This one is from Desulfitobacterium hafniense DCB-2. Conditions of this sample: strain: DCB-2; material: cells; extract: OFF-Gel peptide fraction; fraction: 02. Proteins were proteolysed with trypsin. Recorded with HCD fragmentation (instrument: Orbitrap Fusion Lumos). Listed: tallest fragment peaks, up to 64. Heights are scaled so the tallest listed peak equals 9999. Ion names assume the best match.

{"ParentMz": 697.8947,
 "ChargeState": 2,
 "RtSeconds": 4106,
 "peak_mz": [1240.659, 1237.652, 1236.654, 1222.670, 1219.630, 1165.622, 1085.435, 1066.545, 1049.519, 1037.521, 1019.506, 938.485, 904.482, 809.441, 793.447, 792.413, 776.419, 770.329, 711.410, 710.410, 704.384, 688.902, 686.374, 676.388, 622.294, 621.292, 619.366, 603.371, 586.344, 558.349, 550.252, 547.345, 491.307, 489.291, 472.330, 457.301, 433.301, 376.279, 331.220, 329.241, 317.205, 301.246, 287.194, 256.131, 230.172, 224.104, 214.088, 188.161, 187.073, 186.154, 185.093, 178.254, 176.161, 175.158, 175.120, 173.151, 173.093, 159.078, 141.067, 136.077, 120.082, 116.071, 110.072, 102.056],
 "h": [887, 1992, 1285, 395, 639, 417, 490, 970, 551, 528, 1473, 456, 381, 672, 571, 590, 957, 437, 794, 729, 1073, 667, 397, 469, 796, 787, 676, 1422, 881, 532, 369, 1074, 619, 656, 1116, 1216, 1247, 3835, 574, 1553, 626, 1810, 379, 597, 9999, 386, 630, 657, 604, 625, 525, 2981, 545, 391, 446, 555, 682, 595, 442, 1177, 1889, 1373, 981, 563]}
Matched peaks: 376.279 y1, 491.307 y2, 619.366 y3, 809.441 y4, 938.485 y5, 1066.545 y6, 329.241 b1, 457.301 b2, 586.344 b3, 776.419 b4, 904.482 b5, 1019.506 b6, 792.413 y4-NH3, 1049.519 y6-NH3, 301.246 a1, 558.349 a3, 102.056 imm(E), 230.172 cleaved tag
Putative IDs: {"[TMT6plex]-VQEW[Trp->Kynurenin]QDK[TMT6plex]": "90%"}
Formula: C56[13C]8H101N13[15N]2O19 | Theoretical neutral mass: 1393.7607 Da | Explained intensity: 43% | Cleavages seen: 6 of 6 | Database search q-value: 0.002 | Source protein: Pyridoxal phosphate homeostasis protein (Dhaf_4047, B8FT41) | Location: 58-64 | Taxon: Desulfitobacterium hafniense | Measured neutral mass: 1393.775 Da